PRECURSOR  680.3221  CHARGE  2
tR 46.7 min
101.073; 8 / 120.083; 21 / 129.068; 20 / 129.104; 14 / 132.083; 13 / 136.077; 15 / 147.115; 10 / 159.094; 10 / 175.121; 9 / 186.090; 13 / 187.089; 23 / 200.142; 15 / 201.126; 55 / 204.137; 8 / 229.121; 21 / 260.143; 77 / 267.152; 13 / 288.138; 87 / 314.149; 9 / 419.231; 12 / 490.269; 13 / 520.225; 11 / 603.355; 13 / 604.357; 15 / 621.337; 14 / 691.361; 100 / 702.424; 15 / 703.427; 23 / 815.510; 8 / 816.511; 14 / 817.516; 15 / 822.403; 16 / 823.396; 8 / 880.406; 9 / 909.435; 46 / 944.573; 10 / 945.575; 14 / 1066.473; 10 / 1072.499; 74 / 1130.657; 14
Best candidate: TWYSMPAYANR [0.99]
Modifications: none
Monoisotopic mass: 1358.6078 Da
Explained intensity: 51%
Bonds covered: 5 of 10
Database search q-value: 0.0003
Stretches of unproven order: T1-W2, P6-N10
Matched peaks: imm Y at 136.077, imm W at 159.094, y1 at 175.121, internal AN at 186.090, a2 at 260.143, b2 at 288.138, b4-H2O at 520.225, y6 at 691.361, y7 at 822.403, y8 at 909.435, y9 at 1072.499
Likely co-fragmented peptide: DIGQQIVLAGSAGK [z=2] - y1 at 147.115, y2 at 204.137, b2 at 229.121, y5 at 419.231, y6 at 490.269, y7 at 603.355, y8 at 702.424, y9 at 815.510

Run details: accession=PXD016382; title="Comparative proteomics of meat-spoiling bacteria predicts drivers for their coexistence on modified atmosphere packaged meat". Sample details: material: bacterial cells; medium: meat simulation medium; time: exponential growth phase. Protease: trypsin. Note that the data were acquired on Q Exactive HF-X with HCD fragmentation.